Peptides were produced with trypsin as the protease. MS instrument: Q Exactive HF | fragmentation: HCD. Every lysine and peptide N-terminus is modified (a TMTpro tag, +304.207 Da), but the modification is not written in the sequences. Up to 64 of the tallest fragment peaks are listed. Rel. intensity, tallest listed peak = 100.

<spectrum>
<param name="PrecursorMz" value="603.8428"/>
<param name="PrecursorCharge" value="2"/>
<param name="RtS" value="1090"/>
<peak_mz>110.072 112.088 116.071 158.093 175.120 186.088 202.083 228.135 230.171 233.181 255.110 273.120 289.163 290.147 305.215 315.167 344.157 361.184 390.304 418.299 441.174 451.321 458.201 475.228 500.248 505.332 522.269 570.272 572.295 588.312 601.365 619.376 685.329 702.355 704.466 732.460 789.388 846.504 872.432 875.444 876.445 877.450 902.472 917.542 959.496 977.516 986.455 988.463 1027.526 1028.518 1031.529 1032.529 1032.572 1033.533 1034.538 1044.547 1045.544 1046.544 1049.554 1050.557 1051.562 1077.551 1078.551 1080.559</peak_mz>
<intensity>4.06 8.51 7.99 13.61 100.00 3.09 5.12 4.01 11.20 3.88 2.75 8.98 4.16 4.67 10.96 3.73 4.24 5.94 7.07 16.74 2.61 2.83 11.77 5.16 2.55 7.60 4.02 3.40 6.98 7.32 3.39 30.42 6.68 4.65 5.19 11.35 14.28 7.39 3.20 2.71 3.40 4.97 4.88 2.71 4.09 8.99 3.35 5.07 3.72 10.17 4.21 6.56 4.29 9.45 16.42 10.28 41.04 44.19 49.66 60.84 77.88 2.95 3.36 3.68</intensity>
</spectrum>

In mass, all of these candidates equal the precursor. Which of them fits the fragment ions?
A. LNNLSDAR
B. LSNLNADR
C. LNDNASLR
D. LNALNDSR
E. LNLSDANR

B (LSNLNADR). The matched b and y ions number 6 for A, 14 for B, 4 for C, 4 for D and 7 for E.

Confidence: 99%
Peaks accounted for: 112.088 is R-NH3 immonium | 158.093 is y1-NH3 | 175.120 is y1 | 273.120 is y2-NH3 | 290.147 is y2 | 305.215 is tag ion | 315.167 is SNL internal | 344.157 is y3-NH3 | 361.184 is y3 | 390.304 is a1 | 418.299 is b1 | 458.201 is y4-NH3 | 475.228 is y4 | 505.332 is b2 | 588.312 is y5 | 601.365 is b3-H2O | 619.376 is b3 | 685.329 is y6-NH3 | 702.355 is y6 | 704.466 is a4 | 732.460 is b4 | 789.388 is y7 | 846.504 is b5 | 917.542 is b6 | 1032.572 is b7